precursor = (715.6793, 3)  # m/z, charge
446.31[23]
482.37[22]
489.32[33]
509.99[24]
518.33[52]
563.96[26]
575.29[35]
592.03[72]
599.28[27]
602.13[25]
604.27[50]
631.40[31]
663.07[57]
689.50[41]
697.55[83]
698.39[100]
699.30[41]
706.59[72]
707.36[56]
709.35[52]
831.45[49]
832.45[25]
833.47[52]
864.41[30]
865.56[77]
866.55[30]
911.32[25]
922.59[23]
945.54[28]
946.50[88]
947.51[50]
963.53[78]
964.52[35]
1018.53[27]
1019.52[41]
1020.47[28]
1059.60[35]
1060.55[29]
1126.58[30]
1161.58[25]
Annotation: {"y4": 518.33, "y5 +L": 631.40, "y7 +DS": 833.47, "y8 +E[Carbamidomethyl]": 1019.52, "y9²⁺ +Y": 592.03, "b8": 864.41, "b9 +V": 963.53, "b9²⁺": 482.37, "b10 +Y": 1126.58, "b10²⁺": 563.96, "b5-NH3": 604.27, "b9-H2O": 945.54, "b9+i": 964.52, "y8+i": 1020.47}
Assignment: IYNTEGSVVYE[Carbamidomethyl]DSLELEK
Match probability: 0.35
Close rivals: none in contention

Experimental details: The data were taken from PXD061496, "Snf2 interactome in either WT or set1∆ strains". The sample derives from Saccharomyces cerevisiae. The sample: material: Snf2-GFP affinity purification; extract: GFP nanobody pull-down, in-gel trypsin digest. Proteins were subjected to digestion with trypsin. The measurements were made on Orbitrap Fusion. Expect fragment mass errors of up to 0.5 m/z.